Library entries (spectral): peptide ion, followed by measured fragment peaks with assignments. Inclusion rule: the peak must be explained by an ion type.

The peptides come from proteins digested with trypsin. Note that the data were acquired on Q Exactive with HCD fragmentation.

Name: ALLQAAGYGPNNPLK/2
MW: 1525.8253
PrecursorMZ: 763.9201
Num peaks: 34
127.087 10 int(GP-CO)
129.102 13 y1-H2O
136.075 13 Imm-Y
147.113 21 y1
155.081 27 int(GP)
157.133 56 a2
183.149 12 int(PL-CO)
185.128 99 b2
200.102 18 int(QA)
211.144 18 int(PL)
242.149 79 int(LQ)
271.141 19 int(QAA)
298.212 34 b3
313.186 30 int(LQA)
326.146 10 int(PNN)
355.233 8 int(LLQ)
357.249 49 y3
383.167 11 int(GPNN)
384.223 18 int(LQAA)
426.273 17 b4
454.265 14 y4-NH3
471.293 17 y4
497.308 18 b5
665.359 8 y6-NH3
682.388 46 y6
722.384 14 y7-NH3
739.409 100 y7
902.472 34 y8
959.492 97 y9
1030.529 94 y10
1084.544 8 y11-NH3
1101.566 89 y11
1212.594 19 y12-NH3
1229.630 17 y12
Est. probability: 99%

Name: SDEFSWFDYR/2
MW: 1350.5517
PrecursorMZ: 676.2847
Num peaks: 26
120.081 23 Imm-F
136.076 8 Imm-Y
158.092 4 y1-NH3
159.091 14 Imm-W
175.071 22 a2
175.119 20 y1
185.056 5 b2-H2O
203.066 68 b2
235.108 3 int(FS)
245.076 12 int(DE)
246.123 5 int(SW-CO)
249.123 8 int(EF-CO)
256.106 3 int(SW-H2O)
274.118 5 int(SW)
277.117 5 int(EF)
304.114 3 a3
314.099 6 b3-H2O
321.155 8 y2-NH3
332.108 32 b3
338.181 100 y2
453.208 11 y3
600.277 22 y4
786.355 26 y5
873.388 58 y6
1020.455 27 y7
1149.505 6 y8
Est. probability: 99%

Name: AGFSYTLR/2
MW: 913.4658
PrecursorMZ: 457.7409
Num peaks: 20
112.087 5 Imm-R-NH3
120.081 100 Imm-F
129.066 5 b2
136.076 13 Imm-Y
158.092 4 y1-NH3
175.119 37 y1
187.144 4 int(TL-CO)
207.114 5 int(FS-CO)
215.139 4 int(TL)
223.107 2 int(SY-CO)
235.108 4 int(FS)
251.103 3 int(SY)
271.176 4 y2-NH3
288.203 5 y2
311.171 5 y5-H2O++
389.253 10 y3
552.316 21 y4
639.345 45 y5
786.411 7 y6
843.436 9 y7
Est. probability: 99%